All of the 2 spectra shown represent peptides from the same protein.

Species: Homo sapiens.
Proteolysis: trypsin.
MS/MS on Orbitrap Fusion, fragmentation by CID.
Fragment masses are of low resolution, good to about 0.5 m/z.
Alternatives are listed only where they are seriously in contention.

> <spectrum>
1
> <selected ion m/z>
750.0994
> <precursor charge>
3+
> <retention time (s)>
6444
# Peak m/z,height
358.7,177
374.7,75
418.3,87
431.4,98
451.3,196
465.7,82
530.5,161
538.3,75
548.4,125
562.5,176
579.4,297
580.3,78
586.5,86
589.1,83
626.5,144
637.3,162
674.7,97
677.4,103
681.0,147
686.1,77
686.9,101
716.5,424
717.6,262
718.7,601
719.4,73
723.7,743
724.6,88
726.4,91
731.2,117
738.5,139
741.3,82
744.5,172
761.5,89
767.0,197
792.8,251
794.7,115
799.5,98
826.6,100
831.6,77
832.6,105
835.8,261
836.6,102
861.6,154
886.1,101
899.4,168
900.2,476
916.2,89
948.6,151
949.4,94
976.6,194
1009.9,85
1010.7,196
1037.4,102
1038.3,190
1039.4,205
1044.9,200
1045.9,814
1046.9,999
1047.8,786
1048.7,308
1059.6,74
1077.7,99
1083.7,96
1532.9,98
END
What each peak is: 451.3 (y1 +K[TMTpro]) | 579.4 (y2 +Q) | 716.5 (y3 +H) | 586.5 (y7++) | 677.4 (b4) | 374.7 (b5++ +A) | 861.6 (b6 +L) | 948.6 (b7 +S) | 1077.7 (b8 +E) | 589.1 (b9++ +V) | 1532.9 (b12 +ENI) | 767.0 (b12++) | 835.8 (b13++ +H) | 899.4 (b14++ +Q) | 1059.6 (b8-H2O) | 530.5 (b8-H2O++) | 826.6 (b13-H2O++) | 562.5 (y2-NH3 or y12+++) | 744.5 (parent-H2O+++) | 580.3 (y2 13C)
Proposed sequence: [TMTpro]-TGTIALSEVENIHQK[TMTpro]
Confidence: confident, 99%

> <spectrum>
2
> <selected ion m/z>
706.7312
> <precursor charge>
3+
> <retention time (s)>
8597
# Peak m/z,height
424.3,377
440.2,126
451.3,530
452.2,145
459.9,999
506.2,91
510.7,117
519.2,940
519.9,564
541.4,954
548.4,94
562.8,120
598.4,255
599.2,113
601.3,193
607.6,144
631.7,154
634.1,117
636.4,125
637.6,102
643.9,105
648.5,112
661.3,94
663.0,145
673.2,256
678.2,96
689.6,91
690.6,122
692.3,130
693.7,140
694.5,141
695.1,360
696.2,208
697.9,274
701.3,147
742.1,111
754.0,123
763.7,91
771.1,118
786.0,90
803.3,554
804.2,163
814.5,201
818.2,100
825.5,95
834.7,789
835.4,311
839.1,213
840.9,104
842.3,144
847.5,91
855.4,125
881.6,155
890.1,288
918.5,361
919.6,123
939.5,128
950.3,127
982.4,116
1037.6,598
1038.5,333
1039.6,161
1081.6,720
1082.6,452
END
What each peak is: 451.3 (y1 +K[TMTpro]) | 598.4 (y2 +F) | 825.5 (y4 +IN) | 1037.6 (y6 +PD) | 519.2 (y6++) | 636.4 (y8++ +AY) | 786.0 (y10++ +WL) | 835.4 (y11++ +V) | 548.4 (b3 +[TMTpro]-SGV) | 847.5 (b5 +WL) | 918.5 (b6 +A) | 459.9 (b6++) | 1081.6 (b7 +Y) | 541.4 (b7++) | 834.7 (b12++) | 695.1 (b10-H2O++) | 452.2 (y1 13C) | 599.2 (y2 13C) | 919.6 (b6 13C) | 1038.5 (y6 13C) | 1082.6 (b7 13C)
Proposed sequence: [TMTpro]-SGVWLAYPDINFK[TMTpro]
Confidence: confident, 99%

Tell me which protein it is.
Very large A-kinase anchor protein (CRYBG3, Q68DQ2).